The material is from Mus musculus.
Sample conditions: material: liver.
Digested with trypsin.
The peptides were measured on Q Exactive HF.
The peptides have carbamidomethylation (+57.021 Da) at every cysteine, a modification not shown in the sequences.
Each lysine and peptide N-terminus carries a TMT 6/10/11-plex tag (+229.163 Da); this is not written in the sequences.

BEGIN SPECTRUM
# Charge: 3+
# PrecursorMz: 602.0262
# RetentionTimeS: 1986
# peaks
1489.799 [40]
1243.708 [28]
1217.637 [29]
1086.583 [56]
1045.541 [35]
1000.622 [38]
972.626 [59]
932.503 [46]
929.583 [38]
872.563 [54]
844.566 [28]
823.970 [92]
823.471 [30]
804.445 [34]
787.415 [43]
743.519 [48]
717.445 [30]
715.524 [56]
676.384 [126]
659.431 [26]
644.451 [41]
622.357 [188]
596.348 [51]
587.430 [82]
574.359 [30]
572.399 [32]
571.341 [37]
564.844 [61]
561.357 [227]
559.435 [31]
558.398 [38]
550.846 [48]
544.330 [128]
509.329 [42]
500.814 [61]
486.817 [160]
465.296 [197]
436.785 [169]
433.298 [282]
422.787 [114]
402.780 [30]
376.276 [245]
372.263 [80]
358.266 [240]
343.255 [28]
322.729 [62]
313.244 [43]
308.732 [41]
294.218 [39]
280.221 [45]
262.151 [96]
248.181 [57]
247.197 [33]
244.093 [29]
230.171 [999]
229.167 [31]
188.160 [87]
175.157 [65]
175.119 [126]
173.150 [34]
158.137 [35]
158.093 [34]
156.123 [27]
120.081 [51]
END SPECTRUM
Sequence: KGVEGAQN[+0.9840]QGK
Chance of being right: 99%
Close rivals: none
Modified residues: deamidation on N8; Chemical formula: C69[13C]12H137N18[15N]3O24; Mass error: +6.0 ppm; Intensity explained: 70%; Bond coverage: 10 of 10; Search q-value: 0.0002; Observed mass: 1803.057 Da
Annotation: 230.171 intact tag, 244.093 int(QN[+0.9840]), 294.218 b1 2+, 322.729 b2 2+, 358.266 y1-H2O, 372.263 b3 2+, 376.276 y1, 433.298 y2, 436.785 b4 2+, 465.296 b5 2+, 500.814 b6 2+, 544.330 y3-NH3, 559.435 a1, 561.357 y3, 564.844 b7 2+, 587.430 b1, 596.348 precursor-NH3 3+, 622.357 b8 2+, 644.451 b2, 676.384 y4, 715.524 a3, 743.519 b3, 787.415 y5-NH3, 804.445 y5, 844.566 a4, 872.563 b4, 929.583 b5, 932.503 y7, 972.626 a6, 1000.622 b6, 1217.637 y10, 1243.708 b8